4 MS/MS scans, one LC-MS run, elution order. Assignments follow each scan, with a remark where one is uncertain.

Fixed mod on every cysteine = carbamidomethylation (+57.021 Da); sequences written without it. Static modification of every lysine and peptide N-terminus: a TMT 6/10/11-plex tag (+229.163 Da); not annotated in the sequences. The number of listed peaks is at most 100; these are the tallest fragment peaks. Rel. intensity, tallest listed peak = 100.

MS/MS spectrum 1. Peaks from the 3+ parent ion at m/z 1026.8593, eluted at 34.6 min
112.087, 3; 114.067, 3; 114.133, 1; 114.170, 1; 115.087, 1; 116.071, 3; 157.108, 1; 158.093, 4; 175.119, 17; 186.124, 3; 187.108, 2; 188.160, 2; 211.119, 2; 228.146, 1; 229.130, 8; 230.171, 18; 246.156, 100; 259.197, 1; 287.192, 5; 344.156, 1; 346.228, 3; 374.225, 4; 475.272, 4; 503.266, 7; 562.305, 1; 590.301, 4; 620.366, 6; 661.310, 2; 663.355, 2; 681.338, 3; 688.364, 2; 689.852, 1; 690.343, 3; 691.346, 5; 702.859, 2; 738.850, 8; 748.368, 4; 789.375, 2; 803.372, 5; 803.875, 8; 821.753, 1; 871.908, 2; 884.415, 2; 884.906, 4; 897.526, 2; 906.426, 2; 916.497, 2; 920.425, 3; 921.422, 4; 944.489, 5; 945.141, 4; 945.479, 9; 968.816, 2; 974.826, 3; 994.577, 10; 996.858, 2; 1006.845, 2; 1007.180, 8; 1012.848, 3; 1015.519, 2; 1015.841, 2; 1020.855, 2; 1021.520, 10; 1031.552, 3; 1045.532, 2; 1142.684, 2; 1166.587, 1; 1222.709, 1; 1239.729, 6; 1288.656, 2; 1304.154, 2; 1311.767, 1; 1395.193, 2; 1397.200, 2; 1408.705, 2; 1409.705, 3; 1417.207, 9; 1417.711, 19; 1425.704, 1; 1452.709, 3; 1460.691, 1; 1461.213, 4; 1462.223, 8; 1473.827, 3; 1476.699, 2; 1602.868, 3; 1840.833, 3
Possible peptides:
1) GSESTGPVTCRDEYAPPKAE(+14.02)LDAR (0.80)
Peaks accounted for: imm. R-NH3 = 112.09; y1-H2O = 157.11; y1-NH3 = 158.09; y1 = 175.12; y2-H2O = 228.15; y2-NH3 = 229.13; tag ion = 230.17; y2 = 246.16; a1 = 259.20; b1 = 287.19; y3-NH3 = 344.16; a2 = 346.23; b2 = 374.23; a3 = 475.27; b3 = 503.27; a4 = 562.31; b4 = 590.30; y9^2 = 620.37; a5 = 663.36; b11^2 = 681.34; y6 = 688.36; b5 = 691.35; b12^2 = 738.85; b6 = 748.37; b13^2 = 803.37; b13^2+i = 803.88; b14^2 = 884.91; internal PKAE(+14.02)LD = 897.53; a8 = 916.50; b15^2 = 920.43; b8 = 944.49; prec-H2O^3 = 1020.86; b9 = 1045.53; y8 = 1142.68; y9-NH3 = 1222.71; y9 = 1239.73; y21^2 = 1288.66; b22-NH3^2 = 1408.71; b22^2 = 1417.21; b22^2+i = 1417.71; y11 = 1473.83; b12 = 1476.70; y12 = 1602.87

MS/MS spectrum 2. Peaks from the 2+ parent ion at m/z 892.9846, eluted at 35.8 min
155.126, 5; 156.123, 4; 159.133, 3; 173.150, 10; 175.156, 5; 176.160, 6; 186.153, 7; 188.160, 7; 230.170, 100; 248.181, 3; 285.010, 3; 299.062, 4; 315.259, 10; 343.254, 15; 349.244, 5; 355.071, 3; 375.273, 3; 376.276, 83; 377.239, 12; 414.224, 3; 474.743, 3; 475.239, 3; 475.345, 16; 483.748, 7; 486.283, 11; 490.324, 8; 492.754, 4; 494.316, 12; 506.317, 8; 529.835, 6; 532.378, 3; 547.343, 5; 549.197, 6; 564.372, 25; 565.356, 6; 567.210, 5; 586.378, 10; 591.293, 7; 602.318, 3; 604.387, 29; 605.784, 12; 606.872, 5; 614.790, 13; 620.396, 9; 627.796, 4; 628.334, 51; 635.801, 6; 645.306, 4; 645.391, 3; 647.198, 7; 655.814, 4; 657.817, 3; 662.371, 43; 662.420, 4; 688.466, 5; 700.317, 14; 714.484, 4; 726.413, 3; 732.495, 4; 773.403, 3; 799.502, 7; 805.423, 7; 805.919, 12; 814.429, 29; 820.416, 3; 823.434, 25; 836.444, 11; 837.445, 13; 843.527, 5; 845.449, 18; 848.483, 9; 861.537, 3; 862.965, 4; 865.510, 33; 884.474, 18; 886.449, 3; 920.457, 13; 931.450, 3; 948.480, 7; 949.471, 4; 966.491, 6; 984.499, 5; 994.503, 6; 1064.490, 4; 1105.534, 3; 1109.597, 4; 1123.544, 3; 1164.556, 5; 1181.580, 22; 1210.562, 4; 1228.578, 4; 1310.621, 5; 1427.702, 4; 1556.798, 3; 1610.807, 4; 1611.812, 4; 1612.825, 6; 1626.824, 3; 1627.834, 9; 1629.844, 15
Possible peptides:
1) LYREGW(+31.99)DEVK (0.90)
Share of listed intensity explained: 37%
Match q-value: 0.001
Peaks accounted for: tag ion = 230.17; a1 = 315.26; b1 = 343.25; y1 = 376.28; y2 = 475.35; b2 = 506.32; y3-H2O = 586.38; b7^2 = 591.29; y3 = 604.39; b3-NH3 = 645.39; b8^2 = 655.81; b3 = 662.42; b5 = 848.48; prec-NH3^2 = 884.47; y5-NH3 = 920.46; y6 = 994.50; y7-H2O = 1105.53; y7 = 1123.54; b7-NH3 = 1164.56; b7 = 1181.58; b8 = 1310.62

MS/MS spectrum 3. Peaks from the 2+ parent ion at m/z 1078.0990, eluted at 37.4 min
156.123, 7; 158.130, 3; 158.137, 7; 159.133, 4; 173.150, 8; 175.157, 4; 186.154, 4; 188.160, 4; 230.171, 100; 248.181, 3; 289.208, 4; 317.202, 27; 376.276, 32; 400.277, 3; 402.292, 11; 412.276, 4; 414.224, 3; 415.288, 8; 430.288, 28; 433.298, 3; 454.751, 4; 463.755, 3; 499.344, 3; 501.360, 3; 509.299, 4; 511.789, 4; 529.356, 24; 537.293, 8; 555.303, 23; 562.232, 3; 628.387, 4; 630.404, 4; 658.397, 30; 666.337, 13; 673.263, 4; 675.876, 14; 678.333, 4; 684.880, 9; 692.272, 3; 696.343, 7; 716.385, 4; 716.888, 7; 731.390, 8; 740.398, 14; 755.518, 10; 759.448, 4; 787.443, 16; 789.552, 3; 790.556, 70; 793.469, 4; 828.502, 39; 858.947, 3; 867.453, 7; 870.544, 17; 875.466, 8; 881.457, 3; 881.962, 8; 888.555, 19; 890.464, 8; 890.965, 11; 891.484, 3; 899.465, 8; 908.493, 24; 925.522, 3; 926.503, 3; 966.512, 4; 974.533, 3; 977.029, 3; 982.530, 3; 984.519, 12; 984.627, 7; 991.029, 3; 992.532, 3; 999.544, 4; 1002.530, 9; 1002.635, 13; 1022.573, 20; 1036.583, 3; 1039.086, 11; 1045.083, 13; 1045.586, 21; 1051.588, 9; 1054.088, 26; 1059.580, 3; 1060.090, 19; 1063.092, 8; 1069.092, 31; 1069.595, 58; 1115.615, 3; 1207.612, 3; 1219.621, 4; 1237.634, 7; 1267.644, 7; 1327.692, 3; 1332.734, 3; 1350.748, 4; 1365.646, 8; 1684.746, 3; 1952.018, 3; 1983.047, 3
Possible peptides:
1) SLVEESQLPDGKK with a calcium ion in place of two protons (+37.947 Da); the site is not settled (0.90)
Peaks accounted for: tag ion = 230.17; a1 = 289.21; b1 = 317.20; y1 = 376.28; a2 = 402.29; b2-H2O = 412.28; internal GK = 415.29; b2 = 430.29; a3 = 501.36; b3 = 529.36; a4 = 630.40; b4 = 658.40; y8-H2O^2 = 675.88; y8^2 = 684.88; y9-H2O^2 = 740.40; a5 = 759.45; b5 = 787.44; y3 = 790.56; b12-H2O^2 = 881.46; b12^2 = 890.46; b12^2+i = 890.97; y4-H2O = 925.52; y4-NH3 = 926.50; a7 = 974.53; b7-H2O = 984.52; b7 = 1002.53; y5-H2O = 1022.57; prec-H2O^2 = 1069.09; prec-NH3^2 = 1069.60; b8 = 1115.62; y8-H2O = 1350.75; b10 = 1365.65

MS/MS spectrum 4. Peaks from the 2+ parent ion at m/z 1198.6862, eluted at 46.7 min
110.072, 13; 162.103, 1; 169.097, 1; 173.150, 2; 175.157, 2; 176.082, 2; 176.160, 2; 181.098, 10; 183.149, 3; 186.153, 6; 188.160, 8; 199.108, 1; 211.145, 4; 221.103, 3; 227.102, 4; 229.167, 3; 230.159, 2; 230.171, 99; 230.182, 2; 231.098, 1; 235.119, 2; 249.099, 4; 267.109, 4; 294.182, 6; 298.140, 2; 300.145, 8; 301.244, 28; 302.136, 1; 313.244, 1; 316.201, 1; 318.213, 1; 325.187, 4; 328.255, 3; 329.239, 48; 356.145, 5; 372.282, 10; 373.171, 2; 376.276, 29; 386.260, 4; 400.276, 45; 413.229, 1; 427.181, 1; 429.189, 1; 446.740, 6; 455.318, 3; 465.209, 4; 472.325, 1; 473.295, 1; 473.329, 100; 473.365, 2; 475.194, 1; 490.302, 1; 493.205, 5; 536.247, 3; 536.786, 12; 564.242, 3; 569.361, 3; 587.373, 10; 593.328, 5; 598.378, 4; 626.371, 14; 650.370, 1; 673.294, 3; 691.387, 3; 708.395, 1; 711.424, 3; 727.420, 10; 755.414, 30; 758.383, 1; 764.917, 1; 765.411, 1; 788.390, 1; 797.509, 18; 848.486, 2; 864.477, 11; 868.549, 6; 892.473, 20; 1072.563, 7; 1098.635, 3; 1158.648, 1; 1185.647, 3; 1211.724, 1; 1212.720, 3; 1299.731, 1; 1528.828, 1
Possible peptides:
1) VAPEEHPT(-18.01)LLTEAPLNPK (0.90)
Share of listed intensity explained: 85%
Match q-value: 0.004
Peaks accounted for: imm. H = 110.07; internal AP = 169.10; internal PT(-18.01) = 181.10; internal PL-CO = 183.15; internal PE-CO = 199.11; internal PL = 211.15; internal PE = 227.10; tag ion = 230.17; internal TE = 231.10; internal HP = 235.12; internal EH-H2O = 249.10; internal EH = 267.11; internal PT(-18.01)L = 294.18; internal APE = 298.14; a1 = 301.24; internal TEA = 302.14; internal PLN = 325.19; b1 = 329.24; internal PEE = 356.15; a2 = 372.28; y1 = 376.28; b2 = 400.28; internal APEE = 427.18; y2-H2O = 455.32; y2 = 473.33; internal PEEH = 493.21; y3-H2O = 569.36; y3 = 587.37; b9^2 = 593.33; a4 = 598.38; b4 = 626.37; internal PEEHPT(-18.01) = 673.29; b11-H2O^2 = 691.39; a5 = 727.42; b5 = 755.41; b12^2 = 764.92; y5 = 797.51; a6 = 864.48; y6 = 868.55; b6 = 892.47; b8 = 1072.56; y8 = 1098.64; b9 = 1185.65; y9 = 1211.72; b12 = 1528.83

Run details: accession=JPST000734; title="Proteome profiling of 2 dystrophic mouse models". Sample origin: Mus musculus. Sample conditions: strain: C57BL/6 background; material: tibialis anterior muscle; health: mixed: healthy and Duchenne muscular dystrophy models; time: 16 weeks of age; multiplexed genotypes: wild type, mdx, mdx52 (3 mice each); fraction: IEF fraction 63. Proteolysis was carried out with trypsin. Setup: Q Exactive, HCD.